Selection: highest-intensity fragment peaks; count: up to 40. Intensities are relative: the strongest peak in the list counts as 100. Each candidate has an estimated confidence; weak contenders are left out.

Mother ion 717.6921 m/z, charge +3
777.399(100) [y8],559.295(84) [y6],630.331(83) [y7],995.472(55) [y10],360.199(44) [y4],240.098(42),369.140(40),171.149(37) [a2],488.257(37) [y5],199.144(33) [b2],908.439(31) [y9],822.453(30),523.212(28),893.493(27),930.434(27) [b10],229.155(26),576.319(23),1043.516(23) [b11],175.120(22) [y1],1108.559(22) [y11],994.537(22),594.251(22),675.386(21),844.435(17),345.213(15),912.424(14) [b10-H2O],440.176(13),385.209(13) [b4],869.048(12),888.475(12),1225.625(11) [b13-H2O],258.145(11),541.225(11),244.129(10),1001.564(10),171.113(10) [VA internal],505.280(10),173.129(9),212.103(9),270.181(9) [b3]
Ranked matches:
  VVADLGC[+57.0215]GTGILSMFAAQGGAR | confident, 99%
Calculated monoisotopic mass: 2150.0612 Da | Explained intensity: 61% | Bond coverage: 13 of 21 | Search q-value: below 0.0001 | Protein: Protein arginine N-methyltransferase domain-containing protein (MXAN_4412, Q1D440) | Location: 160-181

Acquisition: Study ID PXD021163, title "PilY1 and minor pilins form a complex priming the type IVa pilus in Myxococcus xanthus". Sample organism: Myxococcus xanthus DK 1622. Peptides were generated by digestion with trypsin. The measurements were made on Q Exactive.